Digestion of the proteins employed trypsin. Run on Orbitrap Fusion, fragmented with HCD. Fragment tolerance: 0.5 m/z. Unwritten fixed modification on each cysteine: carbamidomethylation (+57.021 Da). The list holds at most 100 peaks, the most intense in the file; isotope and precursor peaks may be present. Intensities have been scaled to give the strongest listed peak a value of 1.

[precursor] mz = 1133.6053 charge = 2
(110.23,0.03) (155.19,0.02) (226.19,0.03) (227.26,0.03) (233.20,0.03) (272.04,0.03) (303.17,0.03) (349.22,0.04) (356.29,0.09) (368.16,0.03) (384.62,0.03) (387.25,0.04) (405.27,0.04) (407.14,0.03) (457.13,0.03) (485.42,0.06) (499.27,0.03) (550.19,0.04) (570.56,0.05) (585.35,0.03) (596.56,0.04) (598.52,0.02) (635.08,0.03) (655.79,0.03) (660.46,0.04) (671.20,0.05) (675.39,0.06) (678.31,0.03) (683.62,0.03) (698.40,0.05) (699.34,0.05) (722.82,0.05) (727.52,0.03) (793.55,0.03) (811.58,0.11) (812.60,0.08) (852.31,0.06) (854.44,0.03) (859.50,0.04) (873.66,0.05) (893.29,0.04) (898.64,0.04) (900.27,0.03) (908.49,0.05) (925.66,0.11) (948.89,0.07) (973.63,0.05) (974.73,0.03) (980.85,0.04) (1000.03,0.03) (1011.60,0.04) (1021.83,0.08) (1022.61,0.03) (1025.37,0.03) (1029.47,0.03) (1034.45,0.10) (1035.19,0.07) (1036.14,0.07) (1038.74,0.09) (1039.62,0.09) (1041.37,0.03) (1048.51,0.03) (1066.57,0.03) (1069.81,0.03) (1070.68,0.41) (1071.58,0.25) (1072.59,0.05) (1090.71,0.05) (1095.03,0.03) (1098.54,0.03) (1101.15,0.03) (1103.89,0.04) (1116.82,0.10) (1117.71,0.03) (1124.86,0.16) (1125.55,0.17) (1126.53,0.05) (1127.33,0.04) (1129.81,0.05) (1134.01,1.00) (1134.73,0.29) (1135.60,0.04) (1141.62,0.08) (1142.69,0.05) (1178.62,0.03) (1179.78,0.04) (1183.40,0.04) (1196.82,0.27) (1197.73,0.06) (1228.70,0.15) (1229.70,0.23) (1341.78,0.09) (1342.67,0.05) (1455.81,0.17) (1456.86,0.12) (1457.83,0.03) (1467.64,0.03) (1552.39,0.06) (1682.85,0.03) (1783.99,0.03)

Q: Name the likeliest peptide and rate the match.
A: KAHFTLLNISAPPAAVAEMER 0.99

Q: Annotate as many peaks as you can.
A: 110.23 Imm-H | 585.35 b5 | 698.40 b6 | 793.55 b7-H2O | 811.58 b7 | 852.31 b17++ | 859.50 y8-NH3 | 908.49 b8-NH3 | 925.66 b8 | 973.63 y9 | 974.73 y9 isotope | 1038.74 b9 | 1069.81 y20++ | 1070.68 y10 | 1071.58 y10 isotope | 1124.86 prec-H2O++ | 1141.62 y11 | 1142.69 y11 isotope | 1178.62 b11-H2O | 1179.78 b11-NH3 | 1196.82 b11 | 1197.73 b11 isotope | 1228.70 y12 | 1341.78 y13 | 1342.67 y13 isotope | 1455.81 y14 | 1456.86 y14 isotope

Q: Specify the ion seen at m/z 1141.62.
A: You are looking at y11 at m/z 1141.62, which corresponds to the last 11 residues (APPAAVAEMER), charge 1+.

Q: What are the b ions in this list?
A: b5, b6, b7, b8, b9, b11 and b17.

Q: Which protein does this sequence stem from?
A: Small ribosomal subunit protein bS6 (rpsF, A9W8G4), residues 57 to 77.